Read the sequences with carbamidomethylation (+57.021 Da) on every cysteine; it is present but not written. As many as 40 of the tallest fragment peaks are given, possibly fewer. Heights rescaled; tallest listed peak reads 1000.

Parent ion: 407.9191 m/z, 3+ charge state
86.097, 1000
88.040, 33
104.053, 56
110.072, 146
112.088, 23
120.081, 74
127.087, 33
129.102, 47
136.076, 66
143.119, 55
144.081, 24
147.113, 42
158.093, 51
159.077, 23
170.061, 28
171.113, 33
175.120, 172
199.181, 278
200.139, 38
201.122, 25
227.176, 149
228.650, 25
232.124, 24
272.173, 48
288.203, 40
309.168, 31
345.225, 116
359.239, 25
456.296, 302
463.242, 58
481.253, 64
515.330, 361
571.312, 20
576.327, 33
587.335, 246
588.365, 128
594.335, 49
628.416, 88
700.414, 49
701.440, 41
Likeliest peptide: HK(+43.01)ATLLGLGLR
Chance of being right: 0.60
Competing matches: (+43.01)-HKATLLGLGLR [0.30]
Positional isomers that this scan does not fully resolve.
From protein: Large ribosomal subunit protein uL30 (rpmD, A0A094YB67) | Location: 20-30
Peak annotations for the leading candidate: 86.097: immonium L/I | 515.330: y5+ | 199.181: int(LL-CO) | 175.120: y1+ | 227.176: int(LL) | 110.072: immonium H | 345.225: y3+ | 628.416: y6+ | 481.253: b4+ | 463.242: b4-H2O+ | 143.119: int(LG-CO) | 158.093: y1-NH3+ | 594.335: b5+ | 288.203: y2+ | 576.327: b5-H2O+ | 171.113: int(LG) | 309.168: b2+ | 232.124: b4-H2O++ | 112.088: immonium R-NH3

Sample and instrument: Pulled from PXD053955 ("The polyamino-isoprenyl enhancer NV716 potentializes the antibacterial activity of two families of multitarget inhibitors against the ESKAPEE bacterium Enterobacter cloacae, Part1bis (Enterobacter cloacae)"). Organism(s): Enterobacter cloacae. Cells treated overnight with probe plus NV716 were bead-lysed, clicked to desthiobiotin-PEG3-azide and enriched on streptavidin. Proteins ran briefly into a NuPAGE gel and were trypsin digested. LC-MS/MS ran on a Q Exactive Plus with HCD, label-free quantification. Recorded for this sample: strain: ATCC 23355; material: cell lysate; extract: streptavidin enrichment of click-labelled proteins. Proteins were cut into peptides with trypsin. Data were collected on Q Exactive Plus. Fragment m/z values are singly charged equivalents where a charge could be assigned, and as recorded otherwise.